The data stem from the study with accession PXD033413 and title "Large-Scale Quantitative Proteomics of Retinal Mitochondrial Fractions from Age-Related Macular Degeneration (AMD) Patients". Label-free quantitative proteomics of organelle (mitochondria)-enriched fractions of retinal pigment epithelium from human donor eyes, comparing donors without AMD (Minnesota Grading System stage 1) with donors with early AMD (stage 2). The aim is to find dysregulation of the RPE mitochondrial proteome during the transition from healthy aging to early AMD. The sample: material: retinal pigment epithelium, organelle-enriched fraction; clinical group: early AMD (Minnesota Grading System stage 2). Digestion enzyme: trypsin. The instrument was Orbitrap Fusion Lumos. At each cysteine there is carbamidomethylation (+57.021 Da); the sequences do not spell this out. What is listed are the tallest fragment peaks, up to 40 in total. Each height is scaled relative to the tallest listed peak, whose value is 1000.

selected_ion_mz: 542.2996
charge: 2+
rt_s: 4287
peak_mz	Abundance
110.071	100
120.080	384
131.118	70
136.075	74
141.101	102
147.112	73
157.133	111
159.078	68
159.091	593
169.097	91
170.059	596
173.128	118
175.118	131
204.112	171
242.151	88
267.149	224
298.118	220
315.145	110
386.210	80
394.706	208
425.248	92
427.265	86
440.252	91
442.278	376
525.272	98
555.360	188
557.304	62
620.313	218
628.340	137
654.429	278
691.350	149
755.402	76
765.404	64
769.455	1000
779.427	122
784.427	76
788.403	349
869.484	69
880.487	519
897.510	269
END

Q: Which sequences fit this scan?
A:
1) WQDVLPVAR (99%)

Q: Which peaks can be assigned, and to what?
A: {"W immonium": 159.091, "y1+": 175.118, "b2-NH3+": 298.118, "b2+": 315.145, "y4-NH3+": 425.248, "y8-H2O++": 440.252, "y4+": 442.278, "y5+": 555.360, "y6+": 654.429, "y7+": 769.455, "y8-NH3+": 880.487, "y8+": 897.510}

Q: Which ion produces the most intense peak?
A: At m/z 769.455: y7+, corresponding to the last 7 residues (DVLPVAR), charge 1+.

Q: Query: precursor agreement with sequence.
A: Referenced to the computed m/z of 542.3009, the error is -2.4 ppm.